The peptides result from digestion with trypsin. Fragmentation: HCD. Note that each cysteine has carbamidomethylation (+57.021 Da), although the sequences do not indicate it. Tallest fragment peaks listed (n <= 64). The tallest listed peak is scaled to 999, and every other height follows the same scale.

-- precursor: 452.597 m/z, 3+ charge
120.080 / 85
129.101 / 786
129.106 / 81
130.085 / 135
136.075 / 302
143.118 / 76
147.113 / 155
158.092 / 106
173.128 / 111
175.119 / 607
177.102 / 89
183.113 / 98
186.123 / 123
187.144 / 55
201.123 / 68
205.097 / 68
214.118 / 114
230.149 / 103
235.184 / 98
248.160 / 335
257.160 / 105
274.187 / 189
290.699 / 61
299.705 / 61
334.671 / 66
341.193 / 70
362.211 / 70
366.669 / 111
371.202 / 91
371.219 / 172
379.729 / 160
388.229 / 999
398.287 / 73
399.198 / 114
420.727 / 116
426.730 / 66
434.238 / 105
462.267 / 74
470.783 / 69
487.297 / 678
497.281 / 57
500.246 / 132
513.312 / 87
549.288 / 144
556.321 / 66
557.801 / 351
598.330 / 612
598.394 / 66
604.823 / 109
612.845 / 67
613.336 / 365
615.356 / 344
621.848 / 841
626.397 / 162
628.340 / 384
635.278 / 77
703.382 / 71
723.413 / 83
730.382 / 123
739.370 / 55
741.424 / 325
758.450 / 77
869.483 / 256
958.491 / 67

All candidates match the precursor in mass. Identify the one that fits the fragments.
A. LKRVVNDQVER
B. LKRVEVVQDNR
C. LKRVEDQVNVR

C

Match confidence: 0.99
Interpreted peaks:
* 158.09 = y1-NH3
* 175.12 = y1
* 186.12 = internal VN-CO
* 214.12 = internal VN
* 257.16 = y2-NH3
* 274.19 = y2
* 362.21 = b6-H2O++
* 371.20 = y3-NH3
* 371.22 = b6++
* 388.23 = y3
* 398.29 = b3
* 426.73 = b7-NH3++
* 487.30 = y4
* 500.25 = internal RVED
* 513.31 = internal KRVE
* 549.29 = y9-NH3++
* 557.80 = y9++
* 598.33 = y5-NH3
* 612.85 = y10-H2O++
* 613.34 = y10-NH3++
* 615.36 = y5
* 621.85 = y10++
* 626.40 = b5
* 723.41 = b6-H2O
* 730.38 = y6
* 741.42 = b6
* 869.48 = b7
* 958.49 = y8